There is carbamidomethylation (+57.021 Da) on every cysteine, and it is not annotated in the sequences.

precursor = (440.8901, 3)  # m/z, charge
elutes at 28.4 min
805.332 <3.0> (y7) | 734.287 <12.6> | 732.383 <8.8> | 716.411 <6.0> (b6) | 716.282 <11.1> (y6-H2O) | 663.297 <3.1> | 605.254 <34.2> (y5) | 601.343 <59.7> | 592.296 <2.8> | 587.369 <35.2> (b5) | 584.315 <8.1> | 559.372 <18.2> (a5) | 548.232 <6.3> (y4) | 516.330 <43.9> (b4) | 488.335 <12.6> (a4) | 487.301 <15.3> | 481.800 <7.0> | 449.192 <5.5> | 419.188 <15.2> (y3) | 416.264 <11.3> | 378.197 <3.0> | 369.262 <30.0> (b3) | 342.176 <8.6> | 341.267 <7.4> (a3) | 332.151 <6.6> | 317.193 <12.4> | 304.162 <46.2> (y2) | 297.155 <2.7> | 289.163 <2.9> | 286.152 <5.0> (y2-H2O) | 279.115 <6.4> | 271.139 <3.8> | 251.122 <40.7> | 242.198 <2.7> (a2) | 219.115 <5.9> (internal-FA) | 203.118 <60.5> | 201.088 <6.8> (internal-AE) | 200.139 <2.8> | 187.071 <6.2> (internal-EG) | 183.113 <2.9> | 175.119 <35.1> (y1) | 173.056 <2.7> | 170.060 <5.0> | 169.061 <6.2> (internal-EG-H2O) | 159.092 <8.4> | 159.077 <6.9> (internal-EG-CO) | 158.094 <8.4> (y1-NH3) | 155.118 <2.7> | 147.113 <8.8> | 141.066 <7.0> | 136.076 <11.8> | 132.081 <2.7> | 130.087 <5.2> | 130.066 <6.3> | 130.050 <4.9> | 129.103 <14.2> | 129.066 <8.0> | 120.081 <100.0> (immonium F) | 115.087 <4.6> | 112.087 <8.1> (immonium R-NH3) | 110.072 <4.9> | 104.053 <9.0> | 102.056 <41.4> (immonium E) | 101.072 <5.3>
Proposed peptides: {"RIVFAEGEDER": "medium", "RLVFAEGEDER": "very low"}
Mass alone cannot separate the I and L versions.
Precursor neutral mass: 1319.648 Da
Probably co-isolated: FMNAVAAR/2 at m/z 440.23, with 279.12 = b2; 317.19 = y3; 416.26 = y4; 487.30 = y5; 601.34 = y6; 732.38 = y7

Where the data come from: Origin (species): Paracoccus denitrificans PD1222. Sample details: strain: PD1222; material: cells; time: mid-exponential phase; extract: SDS lysate, tryptic peptides (SP3). Proteins were digested with trypsin. Acquisition instrument: Q Exactive.